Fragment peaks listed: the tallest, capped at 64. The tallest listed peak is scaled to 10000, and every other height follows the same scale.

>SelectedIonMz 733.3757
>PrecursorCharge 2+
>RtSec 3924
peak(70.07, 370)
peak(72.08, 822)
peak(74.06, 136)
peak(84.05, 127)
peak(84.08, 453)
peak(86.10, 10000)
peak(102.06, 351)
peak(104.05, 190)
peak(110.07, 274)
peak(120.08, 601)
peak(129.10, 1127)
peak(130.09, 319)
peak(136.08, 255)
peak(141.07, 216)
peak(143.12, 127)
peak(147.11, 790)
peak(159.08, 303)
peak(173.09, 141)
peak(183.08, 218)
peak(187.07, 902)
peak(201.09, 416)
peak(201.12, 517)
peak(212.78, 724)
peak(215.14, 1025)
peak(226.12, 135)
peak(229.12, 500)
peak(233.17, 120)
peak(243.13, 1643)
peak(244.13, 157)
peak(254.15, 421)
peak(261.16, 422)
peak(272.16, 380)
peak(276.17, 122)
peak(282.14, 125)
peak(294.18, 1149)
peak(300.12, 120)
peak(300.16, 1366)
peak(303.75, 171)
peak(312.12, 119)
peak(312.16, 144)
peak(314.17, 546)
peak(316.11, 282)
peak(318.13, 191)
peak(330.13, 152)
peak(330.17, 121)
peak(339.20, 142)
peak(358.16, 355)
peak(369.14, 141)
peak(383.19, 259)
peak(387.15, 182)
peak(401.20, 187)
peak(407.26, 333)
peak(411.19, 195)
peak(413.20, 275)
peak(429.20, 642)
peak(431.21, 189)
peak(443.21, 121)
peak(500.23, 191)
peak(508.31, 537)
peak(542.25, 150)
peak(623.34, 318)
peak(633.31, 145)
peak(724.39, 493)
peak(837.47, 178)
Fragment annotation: 147.11 = y_1, 294.18 = y_2, 407.26 = y_3, 508.31 = y_4, 623.34 = y_5, 724.39 = y_6, 837.47 = y_7, 187.07 = b_2, 300.16 = b_3, 429.20 = b_4, 500.23 = b_5, 129.10 = y_1-H2O, 130.09 = y_1-NH3, 276.17 = y_2-H2O, 282.14 = b_3-H2O, 411.19 = b_4-H2O, 159.08 = a_2, 272.16 = a_3, 401.20 = a_4, 173.09 = EA-CO internal, 183.08 = EA-H2O internal, 201.09 = EA internal, 201.12 = DL-CO internal, 215.14 = LT internal, 229.12 = DL internal, 243.13 = LE internal, 300.12 = TDT-H2O internal, 312.12 = EAE-H2O internal, 314.17 = LEA internal, 318.13 = TDT internal, 330.13 = EAE internal, 358.16 = DLE internal, 431.21 = LTDT internal, 443.21 = LEAE internal, 74.06 = immonium T, 84.05 = immonium E-H2O, 84.08 = immonium K-NH3, 86.10 = immonium L/I, 102.06 = immonium E, 120.08 = immonium F
ID: ADLEAELTDTIFK
Certainty: 99%
Modified residues: none | Formula: C65H104N14O24 | Monoisotopic mass: 1464.7348 Da | Mass error: +1.4 ppm | Intensity explained: 82% | Cleavages seen: 11 of 12 | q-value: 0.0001 | Organism: Fructobacillus tropaeoli | Observed mass: 1464.737 Da | Order not shown by the fragments: A1-D2

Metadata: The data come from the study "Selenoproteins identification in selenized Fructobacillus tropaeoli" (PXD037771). This one is from Fructobacillus tropaeoli. Digestion was done with trypsin. Instrument and fragmentation method: Q Exactive HF, HCD.